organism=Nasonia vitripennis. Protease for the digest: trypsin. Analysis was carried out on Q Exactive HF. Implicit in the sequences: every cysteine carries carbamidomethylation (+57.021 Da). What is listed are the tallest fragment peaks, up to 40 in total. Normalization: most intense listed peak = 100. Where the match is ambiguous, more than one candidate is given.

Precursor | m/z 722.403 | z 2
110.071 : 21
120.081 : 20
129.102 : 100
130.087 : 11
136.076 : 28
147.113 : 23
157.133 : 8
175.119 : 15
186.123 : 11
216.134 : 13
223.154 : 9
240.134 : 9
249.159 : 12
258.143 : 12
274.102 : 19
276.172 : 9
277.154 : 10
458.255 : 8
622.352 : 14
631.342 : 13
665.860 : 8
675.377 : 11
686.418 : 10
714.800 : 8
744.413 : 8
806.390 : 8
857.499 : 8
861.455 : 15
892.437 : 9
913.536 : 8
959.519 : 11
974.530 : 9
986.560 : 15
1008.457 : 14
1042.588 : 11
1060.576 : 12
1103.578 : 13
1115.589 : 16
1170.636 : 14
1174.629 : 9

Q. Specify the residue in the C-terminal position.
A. Residue: lysine (K).

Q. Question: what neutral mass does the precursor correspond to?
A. Multiplying (m/z − 1.00728) by 2 gives a neutral mass of 1442.791 Da.

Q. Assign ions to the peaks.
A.
  147.11 y1
  631.34 y5
  744.41 y6
  857.50 y7
  986.56 y8
  1115.59 y9
  622.35 y10(2+)
  665.86 y11(2+)
  458.26 b4
  129.10 y1-H2O
  130.09 y1-NH3
  258.14 y2-NH3

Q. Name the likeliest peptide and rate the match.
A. LSKEELINELQK
Confidence in the match: almost certain, 99%

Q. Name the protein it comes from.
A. D-3-phosphoglycerate dehydrogenase (100116297, A0A7M7G255), residues 35 to 46.

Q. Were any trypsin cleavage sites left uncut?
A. Missed after K3; count 1.